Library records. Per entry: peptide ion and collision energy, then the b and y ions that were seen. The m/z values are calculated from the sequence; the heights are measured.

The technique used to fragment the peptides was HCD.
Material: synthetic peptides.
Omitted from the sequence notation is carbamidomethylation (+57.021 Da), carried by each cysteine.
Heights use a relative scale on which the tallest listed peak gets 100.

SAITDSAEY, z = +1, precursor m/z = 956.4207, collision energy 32
159.08 69 b2+
182.08 14 y1+
272.16 100 b3+
311.12 21 y2+
373.21 76 b4+
469.19 10 y4+
488.24 40 b5+
575.27 43 b6+
646.30 28 b7+
685.27 8 y6+
775.35 11 b8+

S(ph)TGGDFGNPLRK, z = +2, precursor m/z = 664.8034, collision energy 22
147.11 12 y1+
269.05 6 b2+
303.21 8 y2+
416.25 11 y7++
498.12 20 b5+
502.27 18 y9++
513.35 43 y4+
530.78 77 y10++
581.30 100 y11++
627.39 7 y5+
684.42 38 y6+
816.26 10 b8+
831.48 73 y7+
946.51 10 y8+
1003.53 15 y9+
1060.55 6 y10+
1182.49 13 b11+

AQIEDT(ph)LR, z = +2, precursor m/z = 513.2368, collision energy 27
175.12 8 y1+
200.10 86 b2+
288.20 13 y2+
313.19 9 b3+
357.15 1 y5++
413.69 7 y6++
442.23 1 b4+
469.22 6 y3+
477.72 3 y7++
584.24 13 y4+
713.29 30 y5+
826.37 100 y6+

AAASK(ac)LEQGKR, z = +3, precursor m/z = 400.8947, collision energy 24
143.08 21 b2+
175.12 3 y1+
214.12 2 b3+
360.24 4 y3+
365.71 4 y6++
450.77 17 y7++
488.29 6 y4+
494.28 46 y8++
529.80 100 y9++
565.32 28 y10++
617.34 12 y5+
730.42 14 y6+
900.53 2 y7+

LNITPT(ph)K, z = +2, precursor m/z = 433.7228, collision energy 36
147.11 29 y1+
228.13 100 b2+
328.13 3 y2+
341.22 3 b3+
425.18 21 y3+
442.27 3 b4+
526.23 16 y4+
753.35 5 y6+

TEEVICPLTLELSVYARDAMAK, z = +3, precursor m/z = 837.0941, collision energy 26
147.11 7 y1+
218.15 3 y2+
231.10 54 b2+
349.19 3 y3+
360.14 58 b3+
420.23 4 y4+
459.21 47 b4+
572.29 8 b5+
732.32 4 b6+
840.95 4 y15++
889.48 72 y16++
925.46 3 y8+
969.49 100 y17++
1024.52 3 y9+
1026.04 85 y18++
1075.57 25 y19++
1111.56 3 y10+
1140.09 36 y20++
1156.59 4 b10+
1224.64 6 y11+
1353.68 4 y12+
1466.77 4 y13+

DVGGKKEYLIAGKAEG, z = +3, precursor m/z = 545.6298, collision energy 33
205.08 2 y2+
215.10 46 b2+
266.64 1 y6++
272.12 5 b3+
276.12 4 y3+
323.18 8 y7++
329.15 2 b4+
379.72 1 y8++
404.21 11 y4+
439.22 5 b8++
457.24 24 b5+
461.24 45 y5+
495.77 6 b9++
532.27 100 y6+
552.31 4 b10++
585.34 3 b6+
589.82 2 y11++
645.36 40 y7+
653.87 1 y12++
680.39 2 b13++
682.38 4 y13++
710.89 35 y14++
714.38 5 b7+
715.90 2 b14++
758.44 9 y8+
877.44 6 b8+
921.50 2 y9+
990.53 9 b9+
1050.55 2 y10+
1103.61 2 b10+